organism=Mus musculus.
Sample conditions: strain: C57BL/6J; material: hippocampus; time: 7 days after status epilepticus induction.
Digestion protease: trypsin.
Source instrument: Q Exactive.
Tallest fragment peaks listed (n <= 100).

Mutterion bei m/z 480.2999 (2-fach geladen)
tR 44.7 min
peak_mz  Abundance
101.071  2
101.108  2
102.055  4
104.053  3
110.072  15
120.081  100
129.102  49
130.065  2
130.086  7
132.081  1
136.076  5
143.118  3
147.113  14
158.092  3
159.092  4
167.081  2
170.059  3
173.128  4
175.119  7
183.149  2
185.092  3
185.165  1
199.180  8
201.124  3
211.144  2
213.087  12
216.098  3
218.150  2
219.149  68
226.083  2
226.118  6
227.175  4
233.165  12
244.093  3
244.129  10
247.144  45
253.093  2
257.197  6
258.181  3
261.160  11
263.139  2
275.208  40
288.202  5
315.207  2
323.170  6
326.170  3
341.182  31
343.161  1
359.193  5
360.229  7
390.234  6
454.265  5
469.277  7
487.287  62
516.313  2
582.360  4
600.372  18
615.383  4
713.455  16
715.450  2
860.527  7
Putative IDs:
- VFLLPDKK	firm
Mods: none
Chemical formula: C47H78N10O11
Calculated monoisotopic mass: 958.5852 Da
Mass error: +0.1 ppm
Matched intensity: 84%
Measured neutral mass: 958.585 Da
Residues whose order the peaks leave open: none
Annotation:
- imm K, 101.108
- imm F, 120.081
- y1-H2O, 129.102
- y1-NH3, 130.086
- y1, 147.113
- int LP-CO, 183.149
- int PD-CO, 185.092
- int LL-CO, 199.180
- int LP, 211.144
- int PD, 213.087
- a2, 219.149
- int LL, 227.175
- int FL-CO, 233.165
- int DK, 244.129
- b2, 247.144
- y2-H2O, 257.197
- y2-NH3, 258.181
- int FL, 261.160
- y2, 275.208
- int LPD, 326.170
- int PDK, 341.182
- b3, 360.229
- y3, 390.234
- int LPDK, 454.265
- y4-H2O, 469.277
- y4, 487.287
- y5-H2O, 582.360
- y5, 600.372
- y6, 713.455
- y7, 860.527